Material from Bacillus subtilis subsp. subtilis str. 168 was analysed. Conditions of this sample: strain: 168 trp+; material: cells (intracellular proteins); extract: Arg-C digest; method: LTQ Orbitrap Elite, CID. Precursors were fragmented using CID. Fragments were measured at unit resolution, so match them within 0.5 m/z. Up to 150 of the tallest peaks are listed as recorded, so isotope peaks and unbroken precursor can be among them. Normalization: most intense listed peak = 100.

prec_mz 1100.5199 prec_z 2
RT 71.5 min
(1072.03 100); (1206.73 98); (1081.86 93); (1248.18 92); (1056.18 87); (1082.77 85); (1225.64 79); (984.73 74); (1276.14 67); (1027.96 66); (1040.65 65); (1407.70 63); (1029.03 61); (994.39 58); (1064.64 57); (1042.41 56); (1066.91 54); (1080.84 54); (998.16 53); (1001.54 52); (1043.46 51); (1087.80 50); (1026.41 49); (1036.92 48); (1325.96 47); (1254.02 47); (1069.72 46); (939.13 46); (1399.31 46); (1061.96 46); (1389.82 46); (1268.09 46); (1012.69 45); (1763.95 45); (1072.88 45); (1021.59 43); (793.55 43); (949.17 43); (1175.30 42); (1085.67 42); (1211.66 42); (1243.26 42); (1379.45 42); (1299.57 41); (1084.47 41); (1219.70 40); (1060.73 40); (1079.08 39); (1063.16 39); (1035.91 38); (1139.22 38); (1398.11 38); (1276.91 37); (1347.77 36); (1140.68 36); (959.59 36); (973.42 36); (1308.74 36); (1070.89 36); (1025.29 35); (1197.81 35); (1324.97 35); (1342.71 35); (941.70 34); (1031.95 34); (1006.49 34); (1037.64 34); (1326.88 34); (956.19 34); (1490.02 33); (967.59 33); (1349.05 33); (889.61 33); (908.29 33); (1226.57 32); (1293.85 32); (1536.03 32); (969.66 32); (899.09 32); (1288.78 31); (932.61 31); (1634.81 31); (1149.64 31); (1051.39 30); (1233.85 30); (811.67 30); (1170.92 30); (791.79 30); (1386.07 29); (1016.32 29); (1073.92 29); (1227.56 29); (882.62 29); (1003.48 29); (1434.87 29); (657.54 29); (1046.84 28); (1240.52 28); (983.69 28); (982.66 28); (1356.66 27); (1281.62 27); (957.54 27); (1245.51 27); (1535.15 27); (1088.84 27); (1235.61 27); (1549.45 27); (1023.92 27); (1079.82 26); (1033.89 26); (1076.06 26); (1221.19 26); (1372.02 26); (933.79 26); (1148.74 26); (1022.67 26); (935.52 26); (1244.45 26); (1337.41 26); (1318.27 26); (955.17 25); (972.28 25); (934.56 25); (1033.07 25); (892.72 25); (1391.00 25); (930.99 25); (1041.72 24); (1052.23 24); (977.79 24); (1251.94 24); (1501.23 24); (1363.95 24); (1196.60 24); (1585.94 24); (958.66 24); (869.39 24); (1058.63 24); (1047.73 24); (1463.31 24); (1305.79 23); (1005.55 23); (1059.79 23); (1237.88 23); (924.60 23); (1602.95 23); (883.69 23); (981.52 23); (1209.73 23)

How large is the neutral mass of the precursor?
2199.025 Da, which is the difference m/z − 1.00728 multiplied by 2.

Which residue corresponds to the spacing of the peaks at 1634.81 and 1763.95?
The residue matching the gap of 129.14 is glutamate (E), residue mass 129.04.

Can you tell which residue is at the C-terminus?
A, that is, alanine.

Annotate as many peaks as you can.
mz,ion
793.55,y7
1021.59,y9
1149.64,y10
1206.73,y11
1305.79,y12
1434.87,y13
994.39,b9
1051.39,b10
1308.74,b12
1407.70,b13
1634.81,b15
1763.95,b16
892.72,y8 or y16++
1022.67,y9 iso1
1052.23,b10 iso1

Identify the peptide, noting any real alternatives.
GVEMDAYEVGQEVKVEIFSA
ID confidence: confident, 99%

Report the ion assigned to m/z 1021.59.
m/z 1021.59, ion y9, the last 9 residues (EVKVEIFSA), charge 1+.

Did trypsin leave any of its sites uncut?
Missed sites: 1, after K14.

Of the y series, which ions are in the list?
y7, y9, y10, y11, y12 and y13.

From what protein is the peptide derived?
Large ribosomal subunit protein uL3 (rplC, P42920), residues 85 to 104.